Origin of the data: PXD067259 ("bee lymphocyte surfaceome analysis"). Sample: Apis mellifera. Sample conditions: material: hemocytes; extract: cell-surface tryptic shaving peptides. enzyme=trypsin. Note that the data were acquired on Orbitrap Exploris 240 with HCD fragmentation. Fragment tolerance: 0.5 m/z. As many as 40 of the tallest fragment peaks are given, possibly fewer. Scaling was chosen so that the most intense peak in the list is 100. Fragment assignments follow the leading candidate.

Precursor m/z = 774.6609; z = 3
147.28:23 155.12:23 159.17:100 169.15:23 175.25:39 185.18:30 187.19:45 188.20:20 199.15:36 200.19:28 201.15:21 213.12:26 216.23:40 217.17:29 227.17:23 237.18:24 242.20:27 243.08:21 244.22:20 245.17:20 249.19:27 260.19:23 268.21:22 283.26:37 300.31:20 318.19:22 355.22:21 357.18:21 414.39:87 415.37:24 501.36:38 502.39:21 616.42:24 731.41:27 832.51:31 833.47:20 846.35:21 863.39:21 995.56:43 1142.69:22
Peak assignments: 147.28: y1+, 260.19: y2+, 414.39: y4+, 501.36: y5+, 616.42: y6+, 731.41: y7+, 832.51: y8+, 995.56: y9+, 1142.69: y10+, 216.23: b2+, 863.39: b9+, 300.31: y3-NH3+, 199.15: b2-NH3+, 846.35: b9-NH3+, 245.17: a3+, 242.20: y2-H2O+ or y5-H2O++, 159.17: imm. W, 415.37: y4+ M+1, 833.47: y8+ M+1
ID: NTGAGSDEMWMFYTDDSPGIK 0.99
Modifications: none
Precursor mass error: -0.3 ppm
Intensity explained: 54%
Bond coverage: 11 of 20
Protein: Protein transport protein Sec61 subunit beta (724188, A0A7M7G6V6)
Precursor neutral mass: 2320.961 Da
Order taken from the database: N1-T2, G3-M9, W10-M11, P18-G19